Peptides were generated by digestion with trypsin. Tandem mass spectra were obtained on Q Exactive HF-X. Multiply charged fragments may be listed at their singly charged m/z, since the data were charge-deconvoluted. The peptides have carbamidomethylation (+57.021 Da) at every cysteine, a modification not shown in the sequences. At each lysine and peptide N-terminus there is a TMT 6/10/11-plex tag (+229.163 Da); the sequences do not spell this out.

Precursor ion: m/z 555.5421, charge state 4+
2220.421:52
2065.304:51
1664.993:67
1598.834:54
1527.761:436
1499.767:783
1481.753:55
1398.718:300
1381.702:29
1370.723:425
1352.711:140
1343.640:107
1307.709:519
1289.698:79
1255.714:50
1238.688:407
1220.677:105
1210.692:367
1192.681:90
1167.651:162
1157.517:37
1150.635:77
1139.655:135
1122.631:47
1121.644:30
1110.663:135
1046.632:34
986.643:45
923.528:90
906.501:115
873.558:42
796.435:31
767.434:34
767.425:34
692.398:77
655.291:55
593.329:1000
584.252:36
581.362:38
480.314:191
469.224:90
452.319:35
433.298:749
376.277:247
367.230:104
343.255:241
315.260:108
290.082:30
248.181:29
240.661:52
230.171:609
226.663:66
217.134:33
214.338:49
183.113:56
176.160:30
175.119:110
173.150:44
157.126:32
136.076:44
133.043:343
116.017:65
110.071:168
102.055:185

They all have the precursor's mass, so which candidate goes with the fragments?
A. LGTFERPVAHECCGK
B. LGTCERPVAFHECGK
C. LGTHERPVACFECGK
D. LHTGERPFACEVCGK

Choice D (LHTGERPFACEVCGK). Count the b and y ions that match: 4 for A, 4 for B, 6 for C and 14 for D.

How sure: secure, 99%
Fragment assignments:
immonium E 102.055
immonium H 110.071
immonium C(cam) 133.043
cleaved tag 230.171
b2^2 240.661
internal CE 290.082
a1 315.260
b1 343.255
y1 376.277
y2 433.298
a2 452.319
b2 480.314
b3 581.362
y3 593.329
y4 692.398
b5 767.425
b6-NH3 906.501
b6 923.528
a8 1139.655
b8 1167.651
a9 1210.692
b9-H2O 1220.677
b9 1238.688
a10 1370.723
b10-NH3 1381.702
b10 1398.718
a11 1499.767
b11 1527.761